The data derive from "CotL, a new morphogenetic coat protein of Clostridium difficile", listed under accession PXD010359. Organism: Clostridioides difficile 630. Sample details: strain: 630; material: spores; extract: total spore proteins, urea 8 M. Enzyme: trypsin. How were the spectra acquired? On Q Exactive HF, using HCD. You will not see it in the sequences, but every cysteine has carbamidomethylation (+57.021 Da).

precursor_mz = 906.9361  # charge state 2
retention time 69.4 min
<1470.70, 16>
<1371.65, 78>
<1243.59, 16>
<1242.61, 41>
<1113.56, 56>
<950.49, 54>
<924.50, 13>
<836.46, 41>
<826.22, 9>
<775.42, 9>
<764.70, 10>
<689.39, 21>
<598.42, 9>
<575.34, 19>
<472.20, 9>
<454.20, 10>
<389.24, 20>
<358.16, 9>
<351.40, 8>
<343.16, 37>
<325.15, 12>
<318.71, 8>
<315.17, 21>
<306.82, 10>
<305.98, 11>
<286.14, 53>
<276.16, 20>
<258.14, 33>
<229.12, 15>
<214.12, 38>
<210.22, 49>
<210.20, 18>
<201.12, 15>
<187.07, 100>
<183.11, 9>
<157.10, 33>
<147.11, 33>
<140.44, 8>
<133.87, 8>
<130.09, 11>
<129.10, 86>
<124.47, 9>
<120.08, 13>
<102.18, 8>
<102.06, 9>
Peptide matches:
1) GVGEVEEYNFNSVIEK (confidence 99%)
Calculated mass: 1811.8578 Da; Precursor mass error: -0.1 ppm; Explained intensity: 79%; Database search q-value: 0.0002; Protein match: DNA polymerase I (polA, Q18AY7); Measured neutral mass: 1811.858 Da; Residues whose order the peaks leave open: G1-V2, S12-V13
Ions assigned:
- imm E, 102.06
- imm F, 120.08
- a2, 129.10
- y1-17, 130.09
- y1, 147.11
- b2, 157.10
- internal GE, 187.07
- internal EV-28, 201.12
- b3, 214.12
- internal EV, 229.12
- y2-18, 258.14
- y2, 276.16
- internal VGE, 286.14
- a4, 315.17
- b4-18, 325.15
- b4, 343.16
- internal EVE, 358.16
- y3, 389.24
- y5, 575.34
- y6, 689.39
- y7, 836.46
- y8, 950.49
- y9, 1113.56
- y10, 1242.61
- y11, 1371.65
- y12, 1470.70